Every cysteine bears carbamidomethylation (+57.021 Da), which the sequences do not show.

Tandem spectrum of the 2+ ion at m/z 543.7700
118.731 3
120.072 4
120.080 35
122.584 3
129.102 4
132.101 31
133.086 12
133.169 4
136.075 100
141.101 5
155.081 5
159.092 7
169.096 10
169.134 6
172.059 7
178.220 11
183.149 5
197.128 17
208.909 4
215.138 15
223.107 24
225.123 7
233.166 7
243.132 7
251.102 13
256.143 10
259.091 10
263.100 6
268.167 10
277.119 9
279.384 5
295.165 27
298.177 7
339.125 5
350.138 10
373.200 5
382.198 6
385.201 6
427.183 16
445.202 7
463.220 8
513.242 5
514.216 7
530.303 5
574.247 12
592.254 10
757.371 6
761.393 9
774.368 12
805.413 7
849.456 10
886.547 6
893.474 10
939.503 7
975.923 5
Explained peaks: 132.101 (y1); 295.165 (y2); 382.198 (y3); 757.371 (y6); 243.132 (b2); 445.202 (b4); 592.254 (b5); 225.123 (b2-H2O); 427.183 (b4-H2O); 574.247 (b5-H2O); 774.368 (b7-H2O); 215.138 (a2); 223.107 (internal-SY-CO); 251.102 (internal-SY); 263.100 (internal-DF); 463.220 (internal-LSDF); 120.080 (imm F); 136.075 (imm Y)
Best candidate: ELSDFISYL [0.99]
Mods: none
Chemical formula: C51H75N9O17
Monoisotopic mass: 1085.5281 Da
Precursor mass error: -2.4 ppm
From protein: Protein disulfide-isomerase A3 (PDIA3, P30101)
Position in protein: 472-480
Protein's organism: Homo sapiens
Cleavage: one end was not made by the enzyme
Residues whose order the peaks leave open: E1-L2

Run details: Source organism: Homo sapiens. Sample conditions: material: retinal pigment epithelium, organelle-enriched fraction; clinical group: early AMD (Minnesota Grading System stage 2). Digest: trypsin. MS instrument: Orbitrap Fusion Lumos.